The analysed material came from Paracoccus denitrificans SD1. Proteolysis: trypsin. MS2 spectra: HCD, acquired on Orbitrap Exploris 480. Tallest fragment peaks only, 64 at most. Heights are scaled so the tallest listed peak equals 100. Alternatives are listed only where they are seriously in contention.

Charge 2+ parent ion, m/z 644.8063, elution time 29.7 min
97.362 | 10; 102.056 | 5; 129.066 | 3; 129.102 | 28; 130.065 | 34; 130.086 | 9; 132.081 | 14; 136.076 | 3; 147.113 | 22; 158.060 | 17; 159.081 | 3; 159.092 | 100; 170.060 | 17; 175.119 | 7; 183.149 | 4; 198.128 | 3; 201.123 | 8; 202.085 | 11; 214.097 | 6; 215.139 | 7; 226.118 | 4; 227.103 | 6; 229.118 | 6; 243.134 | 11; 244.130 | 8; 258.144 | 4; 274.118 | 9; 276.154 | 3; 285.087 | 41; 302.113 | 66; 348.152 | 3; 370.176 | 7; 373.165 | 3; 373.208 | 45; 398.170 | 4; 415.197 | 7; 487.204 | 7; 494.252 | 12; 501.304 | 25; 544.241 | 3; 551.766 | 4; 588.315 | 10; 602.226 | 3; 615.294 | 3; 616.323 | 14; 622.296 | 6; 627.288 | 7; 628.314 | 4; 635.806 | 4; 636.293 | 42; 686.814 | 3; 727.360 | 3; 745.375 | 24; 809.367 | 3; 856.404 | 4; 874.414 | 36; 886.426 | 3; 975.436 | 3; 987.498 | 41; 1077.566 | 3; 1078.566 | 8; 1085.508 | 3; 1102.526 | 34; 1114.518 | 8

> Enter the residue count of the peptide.
The peptide is 10 residues long.

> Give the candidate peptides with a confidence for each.
1. WDLEEDKPEK | firm

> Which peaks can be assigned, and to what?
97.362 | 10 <?>; 102.056 | 5 <Imm-E>; 129.066 | 3 <?>; 129.102 | 28 <y(1)-H2O+>; 130.065 | 34 <?>; 130.086 | 9 <y(1)-NH3+>; 132.081 | 14 <?>; 136.076 | 3 <?>; 147.113 | 22 <y(1)+>; 158.060 | 17 <?>; 159.081 | 3 <?>; 159.092 | 100 <Imm-W>; 170.060 | 17 <?>; 175.119 | 7 <?>; 183.149 | 4 <?>; 198.128 | 3 <?>; 201.123 | 8 <internal DL-CO>; 202.085 | 11 <?>; 214.097 | 6 <?>; 215.139 | 7 <internal LE-CO>; 226.118 | 4 <?>; 227.103 | 6 <internal PE>; 229.118 | 6 <internal DL>; 243.134 | 11 <internal LE>; 244.130 | 8 <internal DK>; 258.144 | 4 <y(2)-H2O+>; 274.118 | 9 <a(2)+>; 276.154 | 3 <y(2)+>; 285.087 | 41 <?>; 302.113 | 66 <b(2)+>; 348.152 | 3 <?>; 370.176 | 7 <?>; 373.165 | 3 <?>; 373.208 | 45 <y(3)+>; 398.170 | 4 <?>; 415.197 | 7 <b(3)+>; 487.204 | 7 <internal DLEE>; 494.252 | 12 <y(8)++>; 501.304 | 25 <y(4)+>; 544.241 | 3 <b(4)+>; 551.766 | 4 <y(9)++>; 588.315 | 10 <?>; 602.226 | 3 <?>; 615.294 | 3 <?>; 616.323 | 14 <y(5)+>; 622.296 | 6 <?>; 627.288 | 7 <?>; 628.314 | 4 <?>; 635.806 | 4 <precursor-H2O++>; 636.293 | 42 <precursor-NH3++>; 686.814 | 3 <?>; 727.360 | 3 <y(6)-H2O+>; 745.375 | 24 <y(6)+>; 809.367 | 3 <?>; 856.404 | 4 <y(7)-H2O+>; 874.414 | 36 <y(7)+>; 886.426 | 3 <?>; 975.436 | 3 <?>; 987.498 | 41 <y(8)+>; 1077.566 | 3 <?>; 1078.566 | 8 <?>; 1085.508 | 3 <y(9)-NH3+>; 1102.526 | 34 <y(9)+>; 1114.518 | 8 <?>

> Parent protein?
GTPase Der (der, A1B4S0), residues 319 to 328.